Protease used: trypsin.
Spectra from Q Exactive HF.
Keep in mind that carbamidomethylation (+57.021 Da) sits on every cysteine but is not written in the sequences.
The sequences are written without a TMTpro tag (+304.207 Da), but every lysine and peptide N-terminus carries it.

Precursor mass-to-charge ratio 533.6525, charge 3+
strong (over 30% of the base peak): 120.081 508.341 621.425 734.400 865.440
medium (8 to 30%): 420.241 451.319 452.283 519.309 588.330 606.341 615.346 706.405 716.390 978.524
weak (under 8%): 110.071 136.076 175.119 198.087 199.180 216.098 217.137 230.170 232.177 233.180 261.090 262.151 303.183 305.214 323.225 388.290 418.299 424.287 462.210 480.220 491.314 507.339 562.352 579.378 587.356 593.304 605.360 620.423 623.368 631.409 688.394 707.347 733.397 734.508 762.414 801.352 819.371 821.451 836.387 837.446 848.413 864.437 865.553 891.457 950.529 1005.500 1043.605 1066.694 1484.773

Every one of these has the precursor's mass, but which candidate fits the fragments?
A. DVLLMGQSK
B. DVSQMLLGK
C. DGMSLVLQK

Answer: B (DVSQMLLGK). Matches among the b and y ions: 3 for A, 11 for B and 3 for C.

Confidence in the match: very high
Matched peaks: int. SQ-18 198.087; int. SQ 216.098; tag ion 305.214; b(1) 420.241; y(1) 451.319; a(2) 491.314; y(2) 508.341; b(2) 519.309; b(3)-18 588.330; b(3) 606.341; y(3) 621.425; a(4) 706.405; b(4)-18 716.390; b(4) 734.400; y(4) 734.508; a(5) 837.446; b(5)-17 848.413; b(5) 865.440; y(5) 865.553; a(6) 950.529; b(6) 978.524